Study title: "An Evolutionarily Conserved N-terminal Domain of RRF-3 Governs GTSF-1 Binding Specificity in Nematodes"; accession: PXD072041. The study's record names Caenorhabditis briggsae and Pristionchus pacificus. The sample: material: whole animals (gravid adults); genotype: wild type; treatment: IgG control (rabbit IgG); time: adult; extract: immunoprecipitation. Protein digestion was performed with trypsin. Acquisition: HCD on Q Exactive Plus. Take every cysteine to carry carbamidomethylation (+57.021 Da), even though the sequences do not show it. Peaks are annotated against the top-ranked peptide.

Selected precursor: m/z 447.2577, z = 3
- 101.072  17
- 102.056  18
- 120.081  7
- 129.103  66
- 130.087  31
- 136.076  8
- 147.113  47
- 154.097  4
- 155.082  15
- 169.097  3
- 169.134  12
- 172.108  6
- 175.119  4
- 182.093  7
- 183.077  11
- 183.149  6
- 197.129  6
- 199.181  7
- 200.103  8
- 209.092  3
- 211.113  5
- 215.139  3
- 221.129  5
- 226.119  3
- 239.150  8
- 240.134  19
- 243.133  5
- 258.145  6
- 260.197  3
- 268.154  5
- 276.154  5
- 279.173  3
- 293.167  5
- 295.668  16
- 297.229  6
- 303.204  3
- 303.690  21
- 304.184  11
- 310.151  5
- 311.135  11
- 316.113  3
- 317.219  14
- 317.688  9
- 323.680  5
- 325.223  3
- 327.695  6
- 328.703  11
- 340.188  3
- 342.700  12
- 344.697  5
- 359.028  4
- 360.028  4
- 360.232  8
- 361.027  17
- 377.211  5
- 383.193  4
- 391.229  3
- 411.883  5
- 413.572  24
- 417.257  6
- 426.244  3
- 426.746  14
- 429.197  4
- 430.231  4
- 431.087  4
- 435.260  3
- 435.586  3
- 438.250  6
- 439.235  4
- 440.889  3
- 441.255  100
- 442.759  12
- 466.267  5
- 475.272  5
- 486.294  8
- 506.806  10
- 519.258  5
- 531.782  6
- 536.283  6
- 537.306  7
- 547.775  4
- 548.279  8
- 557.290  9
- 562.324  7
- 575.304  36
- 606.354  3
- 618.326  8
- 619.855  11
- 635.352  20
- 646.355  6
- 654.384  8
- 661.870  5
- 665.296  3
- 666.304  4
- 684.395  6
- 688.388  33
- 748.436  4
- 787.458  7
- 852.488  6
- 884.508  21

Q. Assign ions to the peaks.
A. 147.113 y1, 260.197 y2, 317.219 y3, 575.304 y5, 688.388 y6, 344.697 y6²⁺, 787.458 y7, 884.508 y8, 442.759 y8²⁺, 506.806 y9²⁺, 606.354 y11²⁺, 200.103 b2, 129.103 y1-H2O, 130.087 y1-NH3, 557.290 y5-H2O, 562.324 y10-NH3²⁺, 182.093 b2-H2O, 183.077 b2-NH3, 310.151 b3-H2O, 311.135 b3-NH3, 438.250 b4-H2O, 439.235 b4-NH3, 536.283 b5-NH3, 268.154 b5-H2O²⁺, 635.352 b6-NH3, 317.688 b6-H2O²⁺, 748.436 b7-NH3, 531.782 b10-H2O²⁺, 101.072 a1, 172.108 a2, 441.255 precursor-H2O³⁺, 169.134 internal PV-CO, 197.129 internal PV, 215.139 internal LE-CO, 243.133 internal LE, 316.113 internal EEG, 325.223 internal KPV, 429.197 internal LEEG, 102.056 immonium E

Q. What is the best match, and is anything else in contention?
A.
1) QAQKPVLEEGIK: 0.99

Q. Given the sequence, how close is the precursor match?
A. Calculation gives m/z 447.2575, hence an error of +0.4 ppm.

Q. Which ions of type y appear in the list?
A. y1, y2, y3, y5, y6, y7, y8, y9 and y11.

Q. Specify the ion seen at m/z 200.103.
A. For m/z 200.103, the assignment is b2: the first 2 residues (QA), charge 1+.